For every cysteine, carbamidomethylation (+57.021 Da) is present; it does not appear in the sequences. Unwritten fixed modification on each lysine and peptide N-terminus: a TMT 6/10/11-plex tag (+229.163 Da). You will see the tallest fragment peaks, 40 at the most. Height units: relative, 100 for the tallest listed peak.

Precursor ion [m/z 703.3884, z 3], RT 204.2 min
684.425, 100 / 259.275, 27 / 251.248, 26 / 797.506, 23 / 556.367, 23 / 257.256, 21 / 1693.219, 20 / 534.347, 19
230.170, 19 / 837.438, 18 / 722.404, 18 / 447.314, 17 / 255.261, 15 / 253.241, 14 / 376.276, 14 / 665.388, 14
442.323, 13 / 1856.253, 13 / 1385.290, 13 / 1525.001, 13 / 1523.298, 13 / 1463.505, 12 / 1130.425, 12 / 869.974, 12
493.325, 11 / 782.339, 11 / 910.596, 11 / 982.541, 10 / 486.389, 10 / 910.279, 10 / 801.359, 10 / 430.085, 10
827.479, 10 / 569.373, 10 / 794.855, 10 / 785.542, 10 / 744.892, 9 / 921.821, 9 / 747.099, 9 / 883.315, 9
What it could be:
1. VINQLLTEMDGMSAK, 99%
Modified residues: only the fixed ones; Formula: C85[13C]8H160N20[15N]2O28S2; Calculated monoisotopic mass: 2107.1423 Da; Explained intensity: 44%; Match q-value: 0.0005; Protein: Transitional endoplasmic reticulum ATPase (MGAL_10B073396, A0A8B6DJV9)
Labelled peaks: y1 376.276 | y2 447.314 | y3 534.347 | y4 665.388 | y5 722.404 | y6 837.438 | b2 442.323 | b3 556.367 | b4 684.425 | b5 797.506 | b6 910.596 | intact tag 230.170

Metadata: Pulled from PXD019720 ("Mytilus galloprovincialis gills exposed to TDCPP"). Sample organism: Mytilus galloprovincialis. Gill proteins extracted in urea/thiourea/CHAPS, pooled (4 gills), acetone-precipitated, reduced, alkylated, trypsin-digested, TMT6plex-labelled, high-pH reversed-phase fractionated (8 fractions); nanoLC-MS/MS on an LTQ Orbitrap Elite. Conditions of this sample: run type: fraction series; material: gills; mixed conditions: control, solvent control (acetone) and TDCPP 10 µg/L at 7 and 28 days; extract: high pH reversed-phase peptide fraction; fraction: fraction 6. Proteolytic enzyme: trypsin. Analysis was carried out on LTQ Orbitrap Elite.